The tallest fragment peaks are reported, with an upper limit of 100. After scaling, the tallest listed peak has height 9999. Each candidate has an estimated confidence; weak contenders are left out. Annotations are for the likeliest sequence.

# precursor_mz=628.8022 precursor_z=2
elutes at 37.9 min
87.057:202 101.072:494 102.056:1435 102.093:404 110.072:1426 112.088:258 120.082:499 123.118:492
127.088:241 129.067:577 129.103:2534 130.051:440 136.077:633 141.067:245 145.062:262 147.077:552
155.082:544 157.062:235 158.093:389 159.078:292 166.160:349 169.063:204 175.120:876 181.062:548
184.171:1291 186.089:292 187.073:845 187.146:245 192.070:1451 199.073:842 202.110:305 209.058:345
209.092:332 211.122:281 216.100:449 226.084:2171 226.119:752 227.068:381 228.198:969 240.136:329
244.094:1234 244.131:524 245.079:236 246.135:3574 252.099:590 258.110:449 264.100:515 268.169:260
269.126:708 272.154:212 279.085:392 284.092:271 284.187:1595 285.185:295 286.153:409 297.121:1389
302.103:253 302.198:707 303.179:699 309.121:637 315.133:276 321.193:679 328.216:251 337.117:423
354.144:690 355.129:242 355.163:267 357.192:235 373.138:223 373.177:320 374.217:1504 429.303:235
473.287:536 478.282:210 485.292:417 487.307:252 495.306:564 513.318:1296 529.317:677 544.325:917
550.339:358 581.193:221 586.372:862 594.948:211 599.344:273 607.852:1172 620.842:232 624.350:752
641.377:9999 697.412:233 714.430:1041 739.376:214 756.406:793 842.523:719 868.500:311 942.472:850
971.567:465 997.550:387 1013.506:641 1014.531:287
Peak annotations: 87.057 imm N, 101.072 imm Q, 102.056 a1, 112.088 imm R-NH3, 129.067 y1-H2O, 130.051 y1-NH3, 147.077 y1, 216.100 a2, 226.084 b2-H2O, 227.068 b2-NH3, 244.094 b2, 258.110 internal-AGE, 268.169 internal-PGL, 284.092 internal-GED-H2O, 286.153 y2-NH3, 297.121 b3-H2O, 302.103 internal-GED, 303.179 y2, 315.133 b3, 321.193 y6++, 354.144 b4-H2O, 355.129 b4-NH3, 357.192 y3-NH3, 373.138 internal-AGED, 374.217 y3, 487.307 y4, 495.306 internal-PGLAR, 544.325 y5, 624.350 y6-NH3, 641.377 y6, 739.376 y7-NH3, 756.406 y7, 942.472 y9, 1013.506 y10
Plausible peptides:
1) ENAGEDPGLARQ: 0.99
PTMs: none; Formula: C50H81N17O21; Calculated monoisotopic mass: 1255.5793 Da; Error: +8.4 ppm; Matched intensity: 44%; Bond coverage: 9 of 11; From protein: Dermcidin (DCD, P81605); Peptide ends: one end was not made by the enzyme; Order not fixed by the main ion series: E1-N2, G4-E5

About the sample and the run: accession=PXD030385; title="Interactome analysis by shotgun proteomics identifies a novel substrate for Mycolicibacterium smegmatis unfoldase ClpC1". Species sampled: Mycolicibacterium smegmatis MC2 155. Experimental condition: strain: MC2155; treatment: anti-FLAG co-immunoprecipitation. The peptides result from digestion with trypsin. Instrument = Q Exactive.